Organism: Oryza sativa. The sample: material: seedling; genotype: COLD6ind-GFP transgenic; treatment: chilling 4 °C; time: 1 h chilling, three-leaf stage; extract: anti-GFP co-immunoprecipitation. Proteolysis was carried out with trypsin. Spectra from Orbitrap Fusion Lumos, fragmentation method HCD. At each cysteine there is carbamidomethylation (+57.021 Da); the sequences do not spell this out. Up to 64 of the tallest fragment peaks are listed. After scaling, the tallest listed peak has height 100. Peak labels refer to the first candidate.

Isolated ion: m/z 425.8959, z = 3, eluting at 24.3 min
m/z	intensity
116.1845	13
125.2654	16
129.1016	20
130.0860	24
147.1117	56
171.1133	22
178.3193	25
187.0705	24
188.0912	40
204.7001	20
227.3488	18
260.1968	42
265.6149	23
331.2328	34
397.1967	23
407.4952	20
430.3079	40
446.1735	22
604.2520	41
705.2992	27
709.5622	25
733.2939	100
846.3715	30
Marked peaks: 147.1117 y1 | 260.1968 y2 | 331.2328 y3 | 430.3079 y4 | 446.1735 b3 | 604.2520 b5 | 733.2939 b6 | 846.3715 b7 | 129.1016 y1-18 | 130.0860 y1-17 | 705.2992 a6 | 171.1133 int. VA | 187.0705 int. GE
Proposed peptides:
* CRETGEIVAIK, probability 0.99
PTMs: only the fixed ones
Molecular formula: C53H94N16O18S
Precursor error: +0.5 ppm
Intensity explained: 68%
Protein: non-specific serine/threonine protein kinase (Os03g0841800, Q0DLX0)
Protein positions: 105-115
Neutral mass: 1274.666 Da